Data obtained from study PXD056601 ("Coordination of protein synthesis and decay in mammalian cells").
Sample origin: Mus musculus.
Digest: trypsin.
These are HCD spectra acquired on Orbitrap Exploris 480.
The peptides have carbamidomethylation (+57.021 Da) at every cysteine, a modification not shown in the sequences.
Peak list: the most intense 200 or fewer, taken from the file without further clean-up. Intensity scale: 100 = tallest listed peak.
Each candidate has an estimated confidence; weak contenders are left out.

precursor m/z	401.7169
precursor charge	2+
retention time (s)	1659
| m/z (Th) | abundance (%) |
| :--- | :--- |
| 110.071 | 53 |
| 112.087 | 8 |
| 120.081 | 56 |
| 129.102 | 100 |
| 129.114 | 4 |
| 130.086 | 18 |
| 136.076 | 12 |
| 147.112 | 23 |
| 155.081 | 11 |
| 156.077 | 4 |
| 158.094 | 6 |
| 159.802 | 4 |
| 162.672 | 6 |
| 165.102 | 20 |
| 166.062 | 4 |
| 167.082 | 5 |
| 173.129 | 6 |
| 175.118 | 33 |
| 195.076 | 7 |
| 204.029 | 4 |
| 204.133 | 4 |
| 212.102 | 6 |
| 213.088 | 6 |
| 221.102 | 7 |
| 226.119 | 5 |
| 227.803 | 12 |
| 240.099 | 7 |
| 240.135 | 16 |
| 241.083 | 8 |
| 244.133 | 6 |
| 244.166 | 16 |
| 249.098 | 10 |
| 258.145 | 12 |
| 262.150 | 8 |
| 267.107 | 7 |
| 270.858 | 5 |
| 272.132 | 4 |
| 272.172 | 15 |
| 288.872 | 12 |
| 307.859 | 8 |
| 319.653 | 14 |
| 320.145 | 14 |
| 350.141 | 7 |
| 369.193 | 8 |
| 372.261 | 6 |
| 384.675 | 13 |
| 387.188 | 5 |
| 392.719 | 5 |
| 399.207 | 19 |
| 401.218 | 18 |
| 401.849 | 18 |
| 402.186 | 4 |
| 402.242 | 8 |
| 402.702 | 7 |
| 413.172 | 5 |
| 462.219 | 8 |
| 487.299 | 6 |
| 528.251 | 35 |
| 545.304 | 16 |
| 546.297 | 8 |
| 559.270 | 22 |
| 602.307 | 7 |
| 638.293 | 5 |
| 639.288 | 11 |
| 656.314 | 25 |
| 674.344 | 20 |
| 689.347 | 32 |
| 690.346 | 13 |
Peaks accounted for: [(147.112, "y1"), (244.166, "y2"), (372.261, "y3"), (602.307, "y5"), (689.347, "y6"), (559.270, "b5"), (656.314, "b6"), (129.102, "y1-H2O"), (130.086, "y1-NH3"), (413.172, "b4-H2O"), (639.288, "b6-NH3"), (173.129, "a2"), (392.719, "precursor-H2O++"), (690.346, "y6 13C")]
Proposed peptide: LSDDKPK (confident)
PTMs: none
Chemical formula: C34H59N9O13
Calculated mass: 801.4232 Da
Intensity explained: 31%
Bond coverage: 5 of 6
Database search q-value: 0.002
Protein match: Peptidyl-prolyl cis-trans isomerase FKBP3 (Fkbp3, Q62446)
Protein's organism: Mus musculus
Neutral mass: 801.419 Da
Order not fixed by the main ion series: none